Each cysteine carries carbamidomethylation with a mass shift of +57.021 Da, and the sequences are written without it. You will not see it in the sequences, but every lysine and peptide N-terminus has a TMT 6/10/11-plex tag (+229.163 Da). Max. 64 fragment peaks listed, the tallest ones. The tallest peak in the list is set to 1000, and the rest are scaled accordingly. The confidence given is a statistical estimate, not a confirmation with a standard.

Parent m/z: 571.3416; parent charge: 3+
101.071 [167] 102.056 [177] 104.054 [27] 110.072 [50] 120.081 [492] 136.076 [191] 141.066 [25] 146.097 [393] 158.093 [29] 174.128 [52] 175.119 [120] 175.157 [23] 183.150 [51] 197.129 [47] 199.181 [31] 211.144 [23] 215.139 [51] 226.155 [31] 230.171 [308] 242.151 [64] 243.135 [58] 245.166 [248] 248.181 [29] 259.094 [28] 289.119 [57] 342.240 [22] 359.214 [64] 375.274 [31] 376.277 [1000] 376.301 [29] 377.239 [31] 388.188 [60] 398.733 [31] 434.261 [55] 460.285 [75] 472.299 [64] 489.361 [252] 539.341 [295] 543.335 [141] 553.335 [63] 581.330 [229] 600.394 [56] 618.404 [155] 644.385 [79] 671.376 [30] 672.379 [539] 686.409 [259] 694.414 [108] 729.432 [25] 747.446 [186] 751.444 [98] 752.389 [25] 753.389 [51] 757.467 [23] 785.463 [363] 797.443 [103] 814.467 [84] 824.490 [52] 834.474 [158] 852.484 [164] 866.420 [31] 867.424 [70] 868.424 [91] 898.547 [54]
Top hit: ELAELLQFYK
P(correct): 99%
Elemental formula: C76[13C]8H132N14[15N]2O21; Theoretical neutral mass: 1710.9962 Da; Precursor error: +3.9 ppm; Explained intensity: 57%; Backbone bonds with an ion: 9 of 9; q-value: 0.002; From protein: Transmembrane protein 41aa (tmem41aa, A0A669C9M9); Organism: Oreochromis niloticus; Order taken from the database: none
Fragment assignments:
ion	m/z
Q immonium	101.071
E immonium	102.056
F immonium	120.081
Y immonium	136.076
int(EL-CO)	215.139
cleaved tag	230.171
int(LQ)	242.151
int(EL)	243.135
b1	359.214
y1	376.277
b2	472.299
y2	539.341
b3	543.335
a4	644.385
b4	672.379
y3	686.409
a5	757.467
b5	785.463
y4-NH3	797.443
y4	814.467
b6	898.547

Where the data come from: Sample: Oreochromis niloticus niloticus. Experimental condition: fraction: 5. Digestion protease: trypsin. Spectra were acquired by HCD fragmentation; the instrument was Q Exactive.